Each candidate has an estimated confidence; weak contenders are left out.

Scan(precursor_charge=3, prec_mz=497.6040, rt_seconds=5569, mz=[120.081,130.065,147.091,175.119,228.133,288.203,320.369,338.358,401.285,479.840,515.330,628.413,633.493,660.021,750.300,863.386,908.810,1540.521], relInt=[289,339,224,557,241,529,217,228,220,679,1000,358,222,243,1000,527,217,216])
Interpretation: DTFRDDLLNLLR
Probability correct: 99%
Other possibilities: none found
Precursor error: +0.9 ppm; Matched intensity: 65%; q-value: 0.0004; From protein: Unconventional myosin-X (MYO10, Q9HD67); Location: 566-577; Taxon: Homo sapiens; Precursor neutral mass: 1489.790 Da; Residues whose order the peaks leave open: D1-D6
Assigned peaks:
515.33	y4
750.30	b6
175.12	y1
288.20	y2
863.39	b7
628.41	y5
120.08	F immonium
228.13	internal LN
401.29	y3

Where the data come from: The sample was sourced from Homo sapiens. Androgen-sensitive VCaP prostate cancer cells were stimulated with the synthetic androgen R1881 and treated with the AR antagonist darolutamide, and profiled by label-free proteomics at two time points. The study compares protein responses with transcript responses to androgen stimulation and AR inhibition. Digestion enzyme: trypsin. Note that the data were acquired on Q Exactive Plus with HCD fragmentation.